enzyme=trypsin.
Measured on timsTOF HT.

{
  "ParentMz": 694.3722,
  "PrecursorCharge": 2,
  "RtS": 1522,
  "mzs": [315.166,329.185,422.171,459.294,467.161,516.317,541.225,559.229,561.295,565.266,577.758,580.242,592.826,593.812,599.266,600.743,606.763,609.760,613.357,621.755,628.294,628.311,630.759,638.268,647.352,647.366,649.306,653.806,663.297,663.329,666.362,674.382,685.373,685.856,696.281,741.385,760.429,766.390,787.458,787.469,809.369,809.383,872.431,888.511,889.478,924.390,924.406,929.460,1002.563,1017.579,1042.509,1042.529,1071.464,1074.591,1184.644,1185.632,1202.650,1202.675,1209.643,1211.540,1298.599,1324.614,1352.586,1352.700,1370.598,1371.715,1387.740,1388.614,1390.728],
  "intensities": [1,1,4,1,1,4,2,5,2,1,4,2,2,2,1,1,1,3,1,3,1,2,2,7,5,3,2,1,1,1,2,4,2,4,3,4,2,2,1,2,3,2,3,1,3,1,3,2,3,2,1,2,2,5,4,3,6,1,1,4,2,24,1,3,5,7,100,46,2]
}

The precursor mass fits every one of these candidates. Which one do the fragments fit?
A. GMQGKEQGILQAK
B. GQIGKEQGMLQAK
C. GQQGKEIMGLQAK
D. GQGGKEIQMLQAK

C (GQQGKEIMGLQAK).

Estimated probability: 0.99
Peaks accounted for: 1387.740 -> precursor | 1202.650 -> y11 | 1074.591 -> y10 | 647.352 -> y6 | 516.317 -> y5 | 1184.644 -> y11-18 | 685.856 -> precursor-17^2 | 741.385 -> b7 | 1185.632 -> y11-17 | 889.478 -> y8 | 872.431 -> b8 | 685.373 -> precursor-18^2 | 628.311 -> b6 | 592.826 -> y11-18^2 | 1042.529 -> b10 | 760.429 -> y7 | 1017.579 -> y9 | 929.460 -> b9 | 329.185 -> y3-17 | 459.294 -> y4